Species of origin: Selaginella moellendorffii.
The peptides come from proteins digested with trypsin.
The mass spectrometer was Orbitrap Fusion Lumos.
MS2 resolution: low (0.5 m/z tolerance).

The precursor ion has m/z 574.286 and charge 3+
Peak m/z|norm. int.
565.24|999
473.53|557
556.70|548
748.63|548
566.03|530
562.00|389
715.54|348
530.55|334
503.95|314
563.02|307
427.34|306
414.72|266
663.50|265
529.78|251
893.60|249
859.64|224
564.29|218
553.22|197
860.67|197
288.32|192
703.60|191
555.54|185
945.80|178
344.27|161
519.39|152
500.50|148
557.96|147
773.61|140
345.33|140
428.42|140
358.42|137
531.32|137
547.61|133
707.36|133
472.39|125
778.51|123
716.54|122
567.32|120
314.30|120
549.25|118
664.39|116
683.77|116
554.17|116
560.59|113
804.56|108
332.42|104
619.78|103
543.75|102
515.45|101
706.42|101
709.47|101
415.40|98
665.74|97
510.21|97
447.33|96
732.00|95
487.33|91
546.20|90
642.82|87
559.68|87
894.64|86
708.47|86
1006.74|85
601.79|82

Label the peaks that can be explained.
663.50 = y5+, 778.51 = y6+ +D, 893.60 = y7+ +D, 447.33 = y7++, 1006.74 = y8+ +I, 503.95 = y8++, 519.39 = b5+, 715.54 = b7+ +PV, 358.42 = b7++, 472.39 = b9++ +ID, 664.39 = y5+ iso1, 716.54 = b7+ iso1, 894.64 = y7+ iso1

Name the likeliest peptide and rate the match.
NHGPIPVIDDPNNYR
Estimated probability: 0.99